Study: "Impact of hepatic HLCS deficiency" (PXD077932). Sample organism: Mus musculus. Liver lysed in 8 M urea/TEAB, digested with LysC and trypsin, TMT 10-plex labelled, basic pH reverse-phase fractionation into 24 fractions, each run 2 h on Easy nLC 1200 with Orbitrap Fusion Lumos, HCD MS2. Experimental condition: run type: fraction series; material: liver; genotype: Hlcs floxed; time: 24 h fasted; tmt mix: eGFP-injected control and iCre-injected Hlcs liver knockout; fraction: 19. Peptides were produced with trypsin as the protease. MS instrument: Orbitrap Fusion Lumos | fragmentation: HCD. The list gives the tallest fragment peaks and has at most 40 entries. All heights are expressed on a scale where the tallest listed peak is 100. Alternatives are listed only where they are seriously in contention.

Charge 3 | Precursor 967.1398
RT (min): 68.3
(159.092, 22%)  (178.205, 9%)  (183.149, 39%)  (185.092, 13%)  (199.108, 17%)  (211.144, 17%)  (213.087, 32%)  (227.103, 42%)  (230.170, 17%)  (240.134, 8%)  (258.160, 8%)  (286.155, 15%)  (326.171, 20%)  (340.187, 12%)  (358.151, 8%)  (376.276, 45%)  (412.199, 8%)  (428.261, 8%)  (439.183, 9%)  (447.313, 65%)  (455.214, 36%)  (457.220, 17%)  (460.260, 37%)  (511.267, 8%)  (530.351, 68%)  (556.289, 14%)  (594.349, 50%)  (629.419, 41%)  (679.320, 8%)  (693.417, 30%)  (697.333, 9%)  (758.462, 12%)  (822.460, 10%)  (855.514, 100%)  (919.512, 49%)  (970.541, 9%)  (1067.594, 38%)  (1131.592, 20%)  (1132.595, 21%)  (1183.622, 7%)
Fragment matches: 376.276 (y1 +K(+229.16)) | 447.313 (y2 +A) | 594.349 (y3 +M(+15.99)) | 693.417 (y4 +V) | 822.460 (y5 +E) | 919.512 (y6 +P) | 460.260 (y6^2) | 1131.592 (y8 +PD) | 286.155 (b2 +VW) | 457.220 (b4 +GN) | 556.289 (b5 +V) | 530.351 (y3-CH4SO) | 629.419 (y4-CH4SO) | 758.462 (y5-CH4SO) | 855.514 (y6-CH4SO) | 428.261 (y6-CH4SO^2) | 970.541 (y7-CH4SO) | 1067.594 (y8-CH4SO) | 697.333 (b7-NH3) | 258.160 (a2) | 326.171 (internal DPI) | 340.187 (internal PIE) | 358.151 (internal WGN) | 439.183 (internal PDPE) | 455.214 (internal DPIE) | 159.092 (imm(W)) | 230.170 (whole tag) | 1132.595 (y8 M+1)
Best hit: VWGNVGTVEWADPIEDPDPEVM(+15.99)AK(+229.16)
Probability: 90%
Modified residues: oxidation on M22 and a TMT 6/10/11-plex tag on K24
Elemental formula: C127[13C]4H196N29[15N]O42S
Monoisotopic mass: 2898.3949 Da
Protein: Heterogeneous nuclear ribonucleoprotein Q (Syncrip, Q7TMK9)
Protein's organism: Mus musculus
Precursor neutral mass: 2898.398 Da
Order not fixed by the main ion series: V1-W2, G3-N4, G6-D16, P17-D18